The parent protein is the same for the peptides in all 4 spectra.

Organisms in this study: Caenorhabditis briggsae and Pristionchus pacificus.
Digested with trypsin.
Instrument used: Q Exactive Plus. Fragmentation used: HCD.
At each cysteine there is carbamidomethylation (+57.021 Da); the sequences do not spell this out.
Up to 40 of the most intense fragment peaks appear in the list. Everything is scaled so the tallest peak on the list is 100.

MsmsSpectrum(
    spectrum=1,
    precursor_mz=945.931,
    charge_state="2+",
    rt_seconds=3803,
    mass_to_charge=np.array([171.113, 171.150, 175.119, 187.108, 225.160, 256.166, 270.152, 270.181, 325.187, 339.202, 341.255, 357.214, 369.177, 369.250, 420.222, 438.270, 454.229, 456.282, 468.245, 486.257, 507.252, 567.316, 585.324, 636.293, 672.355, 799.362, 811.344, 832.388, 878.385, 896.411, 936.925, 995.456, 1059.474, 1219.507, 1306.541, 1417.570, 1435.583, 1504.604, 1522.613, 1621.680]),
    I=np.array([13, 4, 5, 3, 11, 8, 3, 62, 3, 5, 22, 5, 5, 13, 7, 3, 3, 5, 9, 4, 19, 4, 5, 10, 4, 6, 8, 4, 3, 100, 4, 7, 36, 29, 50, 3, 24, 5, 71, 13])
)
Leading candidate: IGVVSESCYPYESGSTR (confident, 99%)
Fragment assignments: 175.12 -> y1 | 420.22 -> y4 | 507.25 -> y5 | 636.29 -> y6 | 799.36 -> y7 | 896.41 -> y8 | 1059.47 -> y9 | 1219.51 -> y10 | 1306.54 -> y11 | 1435.58 -> y12 | 1522.61 -> y13 | 1621.68 -> y14 | 811.34 -> y14++ | 171.11 -> b2 | 270.18 -> b3 | 369.25 -> b4 | 456.28 -> b5 | 585.32 -> b6 | 672.36 -> b7 | 832.39 -> b8 | 995.46 -> b9 | 1417.57 -> y12-H2O | 1504.60 -> y13-H2O | 438.27 -> b5-H2O | 567.32 -> b6-H2O | 341.26 -> a4 | 936.93 -> precursor-H2O++ | 187.11 -> internal VS | 256.17 -> internal GVV

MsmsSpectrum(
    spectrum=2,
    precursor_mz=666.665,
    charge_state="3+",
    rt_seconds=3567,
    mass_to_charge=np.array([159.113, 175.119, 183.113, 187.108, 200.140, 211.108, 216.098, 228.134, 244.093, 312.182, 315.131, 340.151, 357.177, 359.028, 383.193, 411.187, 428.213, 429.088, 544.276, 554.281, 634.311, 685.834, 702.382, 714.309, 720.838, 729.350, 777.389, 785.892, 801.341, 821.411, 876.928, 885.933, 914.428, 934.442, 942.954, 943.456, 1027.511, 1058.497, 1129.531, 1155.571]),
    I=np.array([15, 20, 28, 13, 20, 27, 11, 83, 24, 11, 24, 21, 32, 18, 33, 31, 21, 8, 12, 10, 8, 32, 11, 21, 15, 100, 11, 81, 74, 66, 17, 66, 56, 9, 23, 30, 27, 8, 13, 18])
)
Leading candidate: LNEALSSQQLLSCNQHR (confident, 99%)
Fragment assignments: 175.12 -> y1 | 554.28 -> y4 | 714.31 -> y5 | 801.34 -> y6 | 914.43 -> y7 | 1027.51 -> y8 | 1155.57 -> y9 | 685.83 -> y11++ | 729.35 -> y12++ | 785.89 -> y13++ | 821.41 -> y14++ | 885.93 -> y15++ | 942.95 -> y16++ | 228.13 -> b2 | 357.18 -> b3 | 428.21 -> b4 | 720.84 -> y12-NH3++ | 876.93 -> y15-H2O++ | 934.44 -> y16-NH3++ | 211.11 -> b2-NH3 | 340.15 -> b3-NH3 | 411.19 -> b4-NH3 | 200.14 -> a2 | 216.10 -> internal SQ | 244.09 -> internal NE | 315.13 -> internal NEA | 943.46 -> y16++ M+1

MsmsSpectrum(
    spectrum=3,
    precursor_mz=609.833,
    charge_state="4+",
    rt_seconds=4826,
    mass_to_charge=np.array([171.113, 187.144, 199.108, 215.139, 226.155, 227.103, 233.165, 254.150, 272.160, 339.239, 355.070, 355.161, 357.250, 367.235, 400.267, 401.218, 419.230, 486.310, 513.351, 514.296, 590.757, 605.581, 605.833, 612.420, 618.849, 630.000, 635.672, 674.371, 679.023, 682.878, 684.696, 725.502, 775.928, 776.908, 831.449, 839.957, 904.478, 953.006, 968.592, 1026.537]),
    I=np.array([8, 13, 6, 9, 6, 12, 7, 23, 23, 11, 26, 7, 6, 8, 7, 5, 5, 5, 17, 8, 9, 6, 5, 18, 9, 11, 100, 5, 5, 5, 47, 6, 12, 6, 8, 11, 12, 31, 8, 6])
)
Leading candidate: LGTLFPEQSVQHMNEIVIKPR (confident, 99%)
Fragment assignments: 400.27 -> y3 | 513.35 -> y4 | 612.42 -> y5 | 725.50 -> y6 | 968.59 -> y8 | 618.85 -> y10++ | 682.88 -> y11++ | 775.93 -> y13++ | 839.96 -> y14++ | 904.48 -> y15++ | 953.01 -> y16++ | 635.67 -> y16+++ | 1026.54 -> y17++ | 684.70 -> y17+++ | 171.11 -> b2 | 272.16 -> b3 | 674.37 -> y11-NH3++ | 831.45 -> y14-NH3++ | 254.15 -> b3-H2O | 367.24 -> b4-H2O | 605.58 -> precursor-NH3++++ | 187.14 -> internal TL-CO | 199.11 -> internal PE-CO | 215.14 -> internal TL | 226.16 -> internal KP | 227.10 -> internal PE | 339.24 -> internal IKP | 355.16 -> internal PEQ | 419.23 -> internal GTLF | 605.83 -> precursor-NH3++++ M+1

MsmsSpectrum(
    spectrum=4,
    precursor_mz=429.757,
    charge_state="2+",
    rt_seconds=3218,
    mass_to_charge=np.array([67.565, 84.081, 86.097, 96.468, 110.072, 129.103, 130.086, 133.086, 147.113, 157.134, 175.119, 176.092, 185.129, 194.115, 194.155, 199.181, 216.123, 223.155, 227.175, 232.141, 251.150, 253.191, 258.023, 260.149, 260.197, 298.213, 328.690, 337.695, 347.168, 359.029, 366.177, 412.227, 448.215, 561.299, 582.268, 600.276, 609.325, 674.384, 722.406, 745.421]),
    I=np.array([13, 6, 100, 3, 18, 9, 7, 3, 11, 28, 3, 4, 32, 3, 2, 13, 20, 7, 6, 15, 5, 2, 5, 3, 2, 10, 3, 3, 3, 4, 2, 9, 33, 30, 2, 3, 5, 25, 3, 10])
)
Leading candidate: LAIITDGR (confident, 99%)
Fragment assignments: 175.12 -> y1 | 232.14 -> y2 | 347.17 -> y3 | 448.22 -> y4 | 561.30 -> y5 | 674.38 -> y6 | 337.70 -> y6++ | 745.42 -> y7 | 185.13 -> b2 | 298.21 -> b3 | 328.69 -> y6-H2O++ | 157.13 -> a2 | 199.18 -> internal II-CO | 227.18 -> internal II | 86.10 -> imm. L/I
Looks chimeric with: HIDFSLK/2 at m/z 430.24, with 147.11 -> y1 | 251.15 -> b2 | 260.20 -> y2 | 366.18 -> b3 | 600.28 -> b5 | 609.33 -> y5 | 722.41 -> y6

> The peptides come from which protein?
Peptidase (WBGene00099287, A0A2A6BVJ8, Pristionchus pacificus).

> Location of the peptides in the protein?
LGTLFPEQSVQHMNEIVIKPR (166-186), LAIITDGR (227-234), LNEALSSQQLLSCNQHR (235-251), IGVVSESCYPYESGSTR (270-286).

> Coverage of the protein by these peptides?
The covered part amounts to 63 of 458 residues (14%).